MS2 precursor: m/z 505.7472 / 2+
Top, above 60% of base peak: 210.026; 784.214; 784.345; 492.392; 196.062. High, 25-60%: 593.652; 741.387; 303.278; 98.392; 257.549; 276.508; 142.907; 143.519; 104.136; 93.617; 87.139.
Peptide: DGPP(+15.99)GP(+15.99)P(+15.99)GLR (35%)
Observed mass: 1009.480 Da
Ions assigned: 741.39 y7

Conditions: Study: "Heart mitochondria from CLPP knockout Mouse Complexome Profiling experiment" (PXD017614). The specimen is from Mus musculus. Sample conditions: material: heart mitochondria; extract: digitonin, BN-PAGE gel slices. Digestion: trypsin. Instrument = Q Exactive. Fragment peaks have been charge-reduced to 1+ wherever their charge could be determined.